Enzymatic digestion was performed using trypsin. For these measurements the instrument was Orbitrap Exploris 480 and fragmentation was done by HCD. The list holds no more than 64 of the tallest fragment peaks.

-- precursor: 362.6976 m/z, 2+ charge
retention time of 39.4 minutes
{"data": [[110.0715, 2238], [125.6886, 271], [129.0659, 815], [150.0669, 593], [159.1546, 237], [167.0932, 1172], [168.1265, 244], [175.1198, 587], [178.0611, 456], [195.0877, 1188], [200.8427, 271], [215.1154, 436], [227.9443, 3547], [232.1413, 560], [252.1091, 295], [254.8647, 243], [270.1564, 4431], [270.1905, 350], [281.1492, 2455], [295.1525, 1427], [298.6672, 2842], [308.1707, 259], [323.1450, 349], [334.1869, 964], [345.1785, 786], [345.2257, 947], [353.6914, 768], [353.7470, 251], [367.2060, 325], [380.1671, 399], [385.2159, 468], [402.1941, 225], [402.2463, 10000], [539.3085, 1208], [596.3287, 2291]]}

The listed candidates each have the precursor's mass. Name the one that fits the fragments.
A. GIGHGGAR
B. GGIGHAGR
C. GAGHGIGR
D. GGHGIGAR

Answer: C
Matching the b and y ions to the spectrum gives 2 for A, 3 for B, 12 for C and 3 for D.

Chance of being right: 99%
Ions assigned: immonium H at 110.0715, b2 at 129.0659, GH-CO internal at 167.0932, y1 at 175.1198, GH internal at 195.0877, y2-NH3 at 215.1154, y2 at 232.1413, GHG internal at 252.1091, y5++ at 270.1564, a4 at 295.1525, y6++ at 298.6672, HGI internal at 308.1707, b4 at 323.1450, y7++ at 334.1869, y3 at 345.2257, parent-H2O++ at 353.6914, b5 at 380.1671, y4-NH3 at 385.2159, y4 at 402.2463, y5 at 539.3085, y6 at 596.3287